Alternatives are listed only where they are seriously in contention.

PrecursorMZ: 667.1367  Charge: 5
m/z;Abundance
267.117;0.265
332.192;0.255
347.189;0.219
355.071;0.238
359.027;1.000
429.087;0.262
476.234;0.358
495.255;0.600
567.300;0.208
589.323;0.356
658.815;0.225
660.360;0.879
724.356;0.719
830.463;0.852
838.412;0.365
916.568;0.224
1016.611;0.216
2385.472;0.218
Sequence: ARYDAYGWHTILVEDGNNIEAIGLAIEEAK (prob. 60%)
Observed mass: 3330.647 Da
Matched peaks:
660.360: y(6)
830.463: y(8)
724.356: b(12)²⁺
838.412: b(14)²⁺
476.234: y(4)
589.323: y(5)
658.815: b(11)-H2O²⁺
347.189: y(3)

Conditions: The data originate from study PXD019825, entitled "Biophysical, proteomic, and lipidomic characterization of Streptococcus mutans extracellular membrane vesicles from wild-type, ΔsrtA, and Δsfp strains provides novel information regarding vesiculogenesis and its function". The sample comes from Streptococcus mutans serotype C. Sample details: material: cytoplasmic membrane; medium: Terleckyj defined medium; genotype: sfp deletion. Digestion: trypsin. The data come from Q Exactive HF.